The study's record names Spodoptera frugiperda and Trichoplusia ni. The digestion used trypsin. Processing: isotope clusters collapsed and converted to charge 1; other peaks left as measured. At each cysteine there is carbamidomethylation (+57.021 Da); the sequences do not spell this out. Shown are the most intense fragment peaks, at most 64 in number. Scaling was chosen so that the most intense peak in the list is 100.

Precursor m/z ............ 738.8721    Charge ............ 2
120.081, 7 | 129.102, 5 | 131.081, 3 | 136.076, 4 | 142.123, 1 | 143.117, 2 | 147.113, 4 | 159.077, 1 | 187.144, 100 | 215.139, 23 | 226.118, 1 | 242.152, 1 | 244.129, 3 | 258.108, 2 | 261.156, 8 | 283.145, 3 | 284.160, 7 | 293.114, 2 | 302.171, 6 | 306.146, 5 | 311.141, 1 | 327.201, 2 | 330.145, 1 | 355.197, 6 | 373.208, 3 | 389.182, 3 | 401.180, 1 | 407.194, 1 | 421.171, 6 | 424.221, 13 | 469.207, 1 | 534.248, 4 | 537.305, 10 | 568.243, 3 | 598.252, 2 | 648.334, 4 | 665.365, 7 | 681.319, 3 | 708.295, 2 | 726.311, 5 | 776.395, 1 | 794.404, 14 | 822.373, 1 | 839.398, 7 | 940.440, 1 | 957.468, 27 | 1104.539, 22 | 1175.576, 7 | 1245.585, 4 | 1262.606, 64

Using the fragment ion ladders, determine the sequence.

Precursor record: m/z 738.8721 | charge 2+ | neutral mass 1475.730 Da.

The y series is read from the C-terminus and starts from water plus a proton (19.018):
y1 147.113: +128.095 = K
y2 261.156: +114.043 = N
y3 424.221: +163.065 = Y
y4 537.305: +113.084 = L/I
y5 665.365: +128.060 = Q
y6 794.404: +129.039 = E
y7 957.468: +163.064 = Y
y8 1104.539: +147.071 = F
y9 1175.576: +71.037 = A
y10 1262.606: +87.030 = S
Final y -> MH+: 214.13 = maybe L/I + T; order not shown

b ions in order from the N-terminus, measured from a proton (1.007):
b2 215.139: +214.132 = maybe L/I + T; order not shown
b3 302.171: +87.032 = S
b4 373.208: +71.037 = A
b? 940.440: +567.232 = a gap, left open

Result: [214.132 Da]SAFYEQLYNK, incomplete where a mass is shown. Leu and Ile weigh the same, so both are written L.

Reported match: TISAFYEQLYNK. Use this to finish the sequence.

214.132 = TI (calculated 214.132)
Total: 1475.730 Da calculated, 1475.730 Da from the precursor.

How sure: 99%
Annotation: imm(F) (120.081), y1-H2O (129.102), internal-SA-CO (131.081), imm(Y) (136.076), y1 (147.113), internal-SA (159.077), a2 (187.144), b2 (215.139), internal-QL (242.152), y2-NH3 (244.129), internal-EQ (258.108), y2 (261.156), internal-FY-CO (283.145), b3-H2O (284.160), internal-YE (293.114), b3 (302.171), internal-SAF (306.146), internal-FY (311.141), b4-H2O (355.197), b4 (373.208), y3-NH3 (407.194), internal-YEQ (421.171), y3 (424.221), internal-SAFY (469.207), y4 (537.305), internal-FYEQ (568.243), y5-NH3 (648.334), y5 (665.365), y6-H2O (776.395), y6 (794.404), b8 (940.440), y7 (957.468), y8 (1104.539), y9 (1175.576), y10-NH3 (1245.585), y10 (1262.606)